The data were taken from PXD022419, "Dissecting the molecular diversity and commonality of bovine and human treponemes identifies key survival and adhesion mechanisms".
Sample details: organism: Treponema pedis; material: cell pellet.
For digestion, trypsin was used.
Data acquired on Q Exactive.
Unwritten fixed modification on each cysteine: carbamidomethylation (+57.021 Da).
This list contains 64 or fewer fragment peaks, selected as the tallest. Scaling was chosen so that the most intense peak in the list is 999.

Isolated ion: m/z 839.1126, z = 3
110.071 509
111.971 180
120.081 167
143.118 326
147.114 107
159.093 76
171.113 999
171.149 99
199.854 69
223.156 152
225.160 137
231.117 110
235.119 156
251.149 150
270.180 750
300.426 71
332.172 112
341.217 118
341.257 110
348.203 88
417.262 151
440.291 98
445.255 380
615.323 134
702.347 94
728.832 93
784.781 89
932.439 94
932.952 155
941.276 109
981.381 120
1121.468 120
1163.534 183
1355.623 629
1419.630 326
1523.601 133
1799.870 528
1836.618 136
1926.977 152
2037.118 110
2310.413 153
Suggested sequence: VAVVGLLPPHIPM(+15.99)WEASSPSHFK
Probability: 0.90
Close rivals: none close
Modifications: oxidation on M13 | Formula: C118H179N29O30S | Precursor mass error: +2.6 ppm | Intensity explained: 61% | Protein match: Phosphatase/nucleotidase (TPE_0660, S6A320) | Protein positions: 204-226 | Observed mass: 2514.316 Da
Identified fragments:
- y1, 147.114
- y5, 615.323
- y6, 702.347
- y12, 1419.630
- y16++, 932.439
- b2, 171.113
- b3, 270.180
- y16-CH4SO, 1799.870
- a2, 143.118
- internal-HI-CO, 223.156
- internal-PH, 235.119
- internal-HI, 251.149
- internal-PPH, 332.172
- internal-PHI, 348.203
- internal-LPPH, 445.255
- immonium H, 110.071
- immonium F, 120.081
- immonium W, 159.093